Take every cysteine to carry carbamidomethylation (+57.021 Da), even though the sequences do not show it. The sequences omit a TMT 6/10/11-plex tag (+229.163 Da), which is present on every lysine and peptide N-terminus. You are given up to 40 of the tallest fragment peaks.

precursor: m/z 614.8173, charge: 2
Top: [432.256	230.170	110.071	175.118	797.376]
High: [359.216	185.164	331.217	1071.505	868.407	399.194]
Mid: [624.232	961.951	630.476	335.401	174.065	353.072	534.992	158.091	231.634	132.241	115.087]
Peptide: EWHDAVSR (95%)
Modified residues: only the fixed ones; Formula: C51[13C]4H82N15[15N]O16; Calculated mass: 1227.6199 Da; Explained intensity: 71%; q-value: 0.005; Source protein: Aldehyde dehydrogenase, mitochondrial (ALDH2, P05091); Position in protein: 44-51; Organism: Homo sapiens; Measured neutral mass: 1227.620 Da; Peptide ends: one end was not made by the enzyme
Interpreted peaks:
- 110.071: imm H
- 158.091: y1-NH3
- 175.118: y1
- 230.170: tag ion
- 331.217: a1
- 359.216: b1
- 399.194: b4++
- 432.256: y4
- 797.376: b4
- 868.407: b5

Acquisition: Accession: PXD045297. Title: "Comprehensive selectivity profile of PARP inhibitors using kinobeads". The sample was taken from Homo sapiens. Sample details: material: lysate mix of HEK293, K-562, HepG2 cells and placenta; method: kinobeads pull-down, TMT labelled. Protease: trypsin.